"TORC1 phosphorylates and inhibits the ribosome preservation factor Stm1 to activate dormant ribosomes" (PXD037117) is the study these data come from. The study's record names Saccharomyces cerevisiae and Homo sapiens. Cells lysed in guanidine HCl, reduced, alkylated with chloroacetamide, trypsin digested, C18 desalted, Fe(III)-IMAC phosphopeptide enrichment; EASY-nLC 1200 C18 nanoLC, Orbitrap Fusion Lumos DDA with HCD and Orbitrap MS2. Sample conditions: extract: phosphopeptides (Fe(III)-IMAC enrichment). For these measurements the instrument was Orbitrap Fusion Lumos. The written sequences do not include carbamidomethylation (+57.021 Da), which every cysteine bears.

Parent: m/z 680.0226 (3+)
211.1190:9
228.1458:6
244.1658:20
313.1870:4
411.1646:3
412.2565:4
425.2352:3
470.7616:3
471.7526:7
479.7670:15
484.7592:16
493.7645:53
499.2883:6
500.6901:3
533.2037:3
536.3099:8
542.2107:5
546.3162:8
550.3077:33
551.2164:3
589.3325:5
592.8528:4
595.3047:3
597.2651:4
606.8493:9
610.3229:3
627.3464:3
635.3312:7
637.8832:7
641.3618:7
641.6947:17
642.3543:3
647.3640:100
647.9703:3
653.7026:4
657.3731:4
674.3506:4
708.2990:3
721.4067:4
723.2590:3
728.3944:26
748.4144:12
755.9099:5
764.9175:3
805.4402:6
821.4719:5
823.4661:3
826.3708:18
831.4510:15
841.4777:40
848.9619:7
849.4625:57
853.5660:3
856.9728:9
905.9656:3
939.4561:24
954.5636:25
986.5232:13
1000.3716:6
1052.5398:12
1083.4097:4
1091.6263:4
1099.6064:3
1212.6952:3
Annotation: 211.1190 -> b2-NH3 | 228.1458 -> b2 | 244.1658 -> y2 | 313.1870 -> y3-H3PO4 | 411.1646 -> y3 | 412.2565 -> y4-H3PO4 | 425.2352 -> b7^2 | 484.7592 -> b8-H2O^2 | 493.7645 -> b8^2 | 499.2883 -> y5-H3PO4 | 546.3162 -> y10-H3PO4^2 | 550.3077 -> b9^2 | 595.3047 -> y10^2 | 597.2651 -> y5 | 606.8493 -> b10^2 | 627.3464 -> y6-H3PO4 | 635.3312 -> b5 | 647.3640 -> parent-H3PO4^3 | 657.3731 -> b11^2 | 674.3506 -> parent-NH3^3 | 708.2990 -> y6-NH3 | 721.4067 -> b12^2 | 728.3944 -> y7-H3PO4 | 748.4144 -> b6 | 755.9099 -> b13-H2O^2 | 764.9175 -> b13^2 | 805.4402 -> b14-H2O^2 | 821.4719 -> a7 | 826.3708 -> y7 | 831.4510 -> b7-H2O | 841.4777 -> y8-H3PO4 | 848.9619 -> b15-H3PO4^2 | 849.4625 -> b7 | 856.9728 -> y15-H3PO4^2 | 905.9656 -> y15^2 | 939.4561 -> y8 | 954.5636 -> y9-H3PO4 | 986.5232 -> b8 | 1052.5398 -> y9 | 1091.6263 -> y10-H3PO4 | 1099.6064 -> b9 | 1212.6952 -> b10
ID: ARPFYLTHLITQSVS(+79.97)PK
Estimated confidence: 0.95
Not ruled out: nothing close
Elemental formula: C91H145N24O27P
Calculated mass: 2037.0449 Da
Explained intensity: 83%
Order not shown by the fragments: A1-R2, P3-Y5, P16-K17